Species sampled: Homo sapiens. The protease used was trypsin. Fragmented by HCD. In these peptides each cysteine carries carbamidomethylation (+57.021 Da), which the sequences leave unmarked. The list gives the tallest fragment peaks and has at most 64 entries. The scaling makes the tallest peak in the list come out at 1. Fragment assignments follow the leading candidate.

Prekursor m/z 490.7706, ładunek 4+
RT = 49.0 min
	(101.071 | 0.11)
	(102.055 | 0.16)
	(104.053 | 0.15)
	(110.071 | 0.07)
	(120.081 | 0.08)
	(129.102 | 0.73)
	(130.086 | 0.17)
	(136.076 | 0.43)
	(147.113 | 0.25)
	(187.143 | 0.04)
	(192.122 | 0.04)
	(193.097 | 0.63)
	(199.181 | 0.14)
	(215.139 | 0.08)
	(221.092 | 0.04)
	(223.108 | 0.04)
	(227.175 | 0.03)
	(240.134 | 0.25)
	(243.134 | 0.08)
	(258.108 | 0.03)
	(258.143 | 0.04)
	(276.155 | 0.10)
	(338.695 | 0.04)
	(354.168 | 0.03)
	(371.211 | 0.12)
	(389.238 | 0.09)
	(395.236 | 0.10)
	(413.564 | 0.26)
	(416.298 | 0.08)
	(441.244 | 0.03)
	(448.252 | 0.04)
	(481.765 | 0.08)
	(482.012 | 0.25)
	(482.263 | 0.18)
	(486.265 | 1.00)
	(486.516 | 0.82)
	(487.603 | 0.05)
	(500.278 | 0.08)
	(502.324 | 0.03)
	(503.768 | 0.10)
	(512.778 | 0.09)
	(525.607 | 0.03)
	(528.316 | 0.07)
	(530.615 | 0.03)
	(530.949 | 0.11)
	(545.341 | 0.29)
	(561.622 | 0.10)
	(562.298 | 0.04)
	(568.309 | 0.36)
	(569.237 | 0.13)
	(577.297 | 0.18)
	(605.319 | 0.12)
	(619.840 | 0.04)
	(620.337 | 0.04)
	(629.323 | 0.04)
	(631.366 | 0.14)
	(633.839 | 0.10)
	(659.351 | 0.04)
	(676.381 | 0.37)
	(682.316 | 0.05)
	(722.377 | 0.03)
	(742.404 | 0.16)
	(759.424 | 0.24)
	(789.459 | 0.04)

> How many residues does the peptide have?
15 residues in total.

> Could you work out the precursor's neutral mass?
1959.053 Da, which is the difference m/z − 1.00728 multiplied by 4.

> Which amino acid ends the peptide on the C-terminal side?
Lysine, written K.

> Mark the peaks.
102.055	a1
104.053	immonium M
129.102	y1-H2O
130.086	y1-NH3
147.113	y1
215.139	int(IE-CO)
240.134	b2-H2O
243.134	int(IE)
258.143	b2
338.695	y5++
395.236	y6++
416.298	y3
448.252	b7-H2O++
482.263	b4-H2O
486.265	p-H2O++++
486.516	p-NH3++++
487.603	y11+++
500.278	b4
512.778	b8-H2O++
528.316	y4-NH3
530.615	y12+++
545.341	y4
568.309	y13+++
577.297	b9-H2O++
605.319	b14+++
633.839	b10-H2O++
659.351	y5-NH3
676.381	y5
722.377	y11-NH3++
789.459	y6

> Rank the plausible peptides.
EKIEREKEELMERLK
Conf.: high

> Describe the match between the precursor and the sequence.
The theoretical value, m/z 490.7688, yields a relative error of +3.8 ppm.